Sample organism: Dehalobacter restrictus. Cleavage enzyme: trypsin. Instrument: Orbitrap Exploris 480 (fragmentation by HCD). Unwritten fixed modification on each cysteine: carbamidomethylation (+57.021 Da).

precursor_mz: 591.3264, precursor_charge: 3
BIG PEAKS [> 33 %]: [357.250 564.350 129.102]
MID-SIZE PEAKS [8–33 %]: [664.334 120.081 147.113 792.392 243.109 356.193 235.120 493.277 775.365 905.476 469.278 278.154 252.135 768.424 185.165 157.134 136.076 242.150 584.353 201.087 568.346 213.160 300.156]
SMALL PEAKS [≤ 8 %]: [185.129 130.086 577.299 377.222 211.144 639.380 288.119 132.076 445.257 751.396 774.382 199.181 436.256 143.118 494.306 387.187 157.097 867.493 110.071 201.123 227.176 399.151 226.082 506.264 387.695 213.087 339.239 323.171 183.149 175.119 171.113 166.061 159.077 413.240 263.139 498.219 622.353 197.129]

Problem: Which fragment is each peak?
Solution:
y1 +K: 147.113
y2 +M: 278.154
y3 +V: 377.222
y4 +E: 506.264
y5 +A: 577.299
y6 +S: 664.334
y7 +Q: 792.392
y8 +L: 905.476
b2 +NQ: 243.109
b3 +L: 356.193
b4 +I: 469.278
b5 +V: 568.346
b6 +A: 639.380
b7 +E: 768.424
b8 +V: 867.493
y1-H2O: 129.102
y1-NH3: 130.086
y7-H2O: 774.382
y7-NH3: 775.365
y7-H2O^2: 387.695
b2-NH3: 226.082
b6-NH3: 622.353
b7-NH3: 751.396
internal SAE: 288.119
internal VAE: 300.156
internal SAEV: 387.187
internal IVAE: 413.240

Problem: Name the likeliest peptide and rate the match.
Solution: NQLIVAEVLQSAEVMK
ID confidence: 0.99

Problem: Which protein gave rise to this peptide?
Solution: Methionine synthase (metH, A0A857DLU9), residues 683 to 698.

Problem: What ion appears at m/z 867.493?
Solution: Ion b8 is the peak at m/z 867.493: the first 8 residues (NQLIVAEV), charge 1+.